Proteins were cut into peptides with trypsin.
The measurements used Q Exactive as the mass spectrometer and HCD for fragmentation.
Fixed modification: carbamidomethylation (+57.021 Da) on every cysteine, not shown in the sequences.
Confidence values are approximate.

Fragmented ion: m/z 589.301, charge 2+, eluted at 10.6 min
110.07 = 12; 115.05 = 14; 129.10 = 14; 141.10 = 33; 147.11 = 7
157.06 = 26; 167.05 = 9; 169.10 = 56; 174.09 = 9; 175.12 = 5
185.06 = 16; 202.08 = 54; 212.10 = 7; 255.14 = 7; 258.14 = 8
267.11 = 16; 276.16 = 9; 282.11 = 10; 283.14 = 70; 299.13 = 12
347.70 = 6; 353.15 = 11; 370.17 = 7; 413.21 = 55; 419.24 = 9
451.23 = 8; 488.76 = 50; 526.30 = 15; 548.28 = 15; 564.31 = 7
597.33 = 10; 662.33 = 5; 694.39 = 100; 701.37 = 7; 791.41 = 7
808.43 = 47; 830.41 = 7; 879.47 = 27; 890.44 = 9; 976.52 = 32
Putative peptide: SNPANPAIHEK (confidence 99%)
Monoisotopic mass: 1176.5887 Da
Share of listed intensity explained: 89%
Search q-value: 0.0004
Measured neutral mass: 1176.587 Da
Identified fragments:
ion	m/z
imm. H	110.07
y_1-H2O	129.10
internal PA-CO	141.10
y_1	147.11
internal PA	169.10
a_2	174.09
b_2-NH3	185.06
b_2	202.08
internal NP	212.10
y_2-H2O	258.14
internal HE	267.11
y_2	276.16
b_3-NH3	282.11
internal NPA	283.14
b_3	299.13
y_6++	347.70
b_4-NH3	353.15
b_4	370.17
y_3	413.21
internal PAIH	419.24
internal AIHE	451.23
y_9++	488.76
y_4	526.30
internal PAIHE	548.28
internal PANPAI	564.31
y_5	597.33
y_6	694.39
y_7-NH3	791.41
y_7	808.43
y_8	879.47
y_9	976.52